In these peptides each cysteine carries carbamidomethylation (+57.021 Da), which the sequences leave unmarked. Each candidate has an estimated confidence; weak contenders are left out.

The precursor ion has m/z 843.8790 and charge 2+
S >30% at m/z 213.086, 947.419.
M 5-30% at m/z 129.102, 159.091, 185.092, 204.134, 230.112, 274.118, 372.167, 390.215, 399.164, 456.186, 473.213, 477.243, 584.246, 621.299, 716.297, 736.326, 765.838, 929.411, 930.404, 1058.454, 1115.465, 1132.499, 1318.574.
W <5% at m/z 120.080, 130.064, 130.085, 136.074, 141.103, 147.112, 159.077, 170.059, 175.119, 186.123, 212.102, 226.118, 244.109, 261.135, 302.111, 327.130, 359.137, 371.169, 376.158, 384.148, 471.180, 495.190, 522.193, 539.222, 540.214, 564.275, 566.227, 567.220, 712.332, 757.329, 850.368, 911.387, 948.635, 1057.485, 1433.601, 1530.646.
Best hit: GVPDWGQPNDGSSWGK, probability 99%
Mods: none
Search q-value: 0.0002
Precursor neutral mass: 1685.743 Da
Matched peaks:
y9: 947.419
int. PD: 213.086
immonium W: 159.091
y11: 1132.499
y6: 621.299
a2: 129.102
y2: 204.134
int. PDWGQ: 584.246
int. PDWG: 456.186
int. PDW: 399.164
y4: 477.243
y12: 1318.574
int. PD-CO: 185.092
y7: 736.326
int. WGQ: 372.167
y3: 390.215
y10-NH3: 1058.454
y14++: 765.838
y9-NH3: 930.404
int. SW: 274.118
y9-H2O: 929.411
y11-NH3: 1115.465
y1: 147.112
int. DWG: 359.137
int. DW: 302.111
y8: 850.368
y13: 1433.601
int. PND: 327.130
y14-NH3++: 757.329
int. PN: 212.102
y14: 1530.646
int. PNDGS: 471.180
y5: 564.275
int. WG: 244.109
y2-H2O: 186.123
int. PNDG: 384.148
int. QP: 226.118
y1-NH3: 130.085

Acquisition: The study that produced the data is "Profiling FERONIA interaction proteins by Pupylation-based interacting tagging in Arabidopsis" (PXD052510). Sampled organism(s): Arabidopsis thaliana. Anti-FLAG immunoprecipitation of pupylated proteins, SDS-PAGE, in-gel trypsin digestion, C18 tip cleanup; Easy-nLC 1200 C18 42-min gradient, Orbitrap Fusion Lumos DDA, label-free quantification in Proteome Discoverer 2.2. The sample: strain: Col-0; extract: anti-FLAG immunoprecipitation of pupylated proteins. The enzyme used for digestion was trypsin. Fragment spectra were generated by HCD and measured on Orbitrap Fusion Lumos.